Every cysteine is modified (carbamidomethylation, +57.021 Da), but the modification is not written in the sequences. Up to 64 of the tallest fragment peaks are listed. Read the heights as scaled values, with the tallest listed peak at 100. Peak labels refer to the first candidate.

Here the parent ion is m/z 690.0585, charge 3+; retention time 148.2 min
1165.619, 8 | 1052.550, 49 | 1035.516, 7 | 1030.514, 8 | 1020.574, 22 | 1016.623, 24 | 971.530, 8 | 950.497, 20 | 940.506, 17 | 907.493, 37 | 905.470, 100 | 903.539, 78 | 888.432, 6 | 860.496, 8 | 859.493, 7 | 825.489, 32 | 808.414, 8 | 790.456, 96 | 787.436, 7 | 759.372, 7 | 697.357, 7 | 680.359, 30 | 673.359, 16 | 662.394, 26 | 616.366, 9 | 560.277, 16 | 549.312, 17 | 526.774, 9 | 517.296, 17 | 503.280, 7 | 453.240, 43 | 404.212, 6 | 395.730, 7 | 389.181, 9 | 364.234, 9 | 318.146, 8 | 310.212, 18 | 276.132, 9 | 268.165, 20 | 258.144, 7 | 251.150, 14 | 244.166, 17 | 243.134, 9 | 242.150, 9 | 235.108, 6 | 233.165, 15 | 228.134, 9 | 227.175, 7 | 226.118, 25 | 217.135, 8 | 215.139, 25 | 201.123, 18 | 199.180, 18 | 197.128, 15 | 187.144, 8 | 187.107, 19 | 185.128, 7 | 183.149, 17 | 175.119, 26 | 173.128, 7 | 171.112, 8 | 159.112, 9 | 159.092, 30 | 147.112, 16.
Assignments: y1 +K 147.112, y3 +QE 404.212, y4 +L 517.296, y5 +Y 680.359, y6 +Q 808.414, y7 +P 905.470, y7^2 453.240, y8^2 +F 526.774, y9 +I 1165.619, b2 +LH 251.150, b3 +L 364.234, b5 +QG 549.312, b6 +L 662.394, b7 +Q 790.456, b7^2 395.730, b8 +I 903.539, b9 +I 1016.623, y2-H2O 258.144, y8-NH3 1035.516, internal-GL 171.112, internal-II-CO 199.180, internal-PQ 226.118, internal-II 227.175, internal-LQ 242.150, internal-PQY 389.181
Candidate sequences:
1) LHLQGLQIIFPQYLQEK (99%)
Modified residues: none
Intensity explained: 51%
Protein's organism: Mus musculus
Precursor neutral mass: 2067.154 Da

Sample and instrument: Sample from Mus musculus. The study asks how loss of the adaptor protein GRB2 in microglia affects brain development and cerebrospinal fluid homeostasis. Whole brains from control (Grb2 fl/fl) mice and hydrocephalic mice with microglia-specific Grb2 deletion (Cx3cr1-Cre Grb2 fl/fl) were compared by label-free proteomics. Conditions of this sample: material: whole brain; genotype: microglia-specific Grb2 knockout (Cx3cr1-Cre Grb2 fl/fl); health: hydrocephalus. The enzyme used for digestion was trypsin. Fragment spectra were generated by HCD and measured on Q Exactive Plus.